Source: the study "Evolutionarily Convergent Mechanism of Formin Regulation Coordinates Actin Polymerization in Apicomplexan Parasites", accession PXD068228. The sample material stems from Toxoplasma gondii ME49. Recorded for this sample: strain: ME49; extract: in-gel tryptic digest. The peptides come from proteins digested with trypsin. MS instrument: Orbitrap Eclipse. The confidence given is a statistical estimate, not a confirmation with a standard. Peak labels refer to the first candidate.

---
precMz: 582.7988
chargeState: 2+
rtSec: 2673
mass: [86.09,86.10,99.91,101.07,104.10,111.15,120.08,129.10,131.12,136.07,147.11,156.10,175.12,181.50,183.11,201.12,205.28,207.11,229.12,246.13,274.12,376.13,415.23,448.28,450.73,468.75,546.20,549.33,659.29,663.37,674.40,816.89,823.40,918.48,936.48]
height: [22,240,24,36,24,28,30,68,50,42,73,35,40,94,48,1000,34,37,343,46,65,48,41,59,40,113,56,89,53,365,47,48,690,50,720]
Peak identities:
147.11,y1 +K
448.28,y4 +STI
549.33,y5 +T
663.37,y6 +N
823.40,y7 +C[Carbamidomethyl]
936.48,y8 +L
468.75,y8^2
229.12,b2 +DI
129.10,y1-H2O
201.12,a2
246.13,int. LC[Carbamidomethyl]-CO
274.12,int. LC[Carbamidomethyl]
376.13,int. C[Carbamidomethyl]NT
86.10,imm. L/I
Likeliest peptide: DILC[Carbamidomethyl]NTSTIK
Match confidence: almost certain
Modified residues: carbamidomethylation on C4
Backbone bonds with an ion: 6 of 9
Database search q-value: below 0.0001
From protein: Micronemal protein 15 (MIC15, Q1PA41)
Organism: Toxoplasma gondii
Precursor neutral mass: 1163.583 Da
Order taken from the database: D1-I2, S7-I9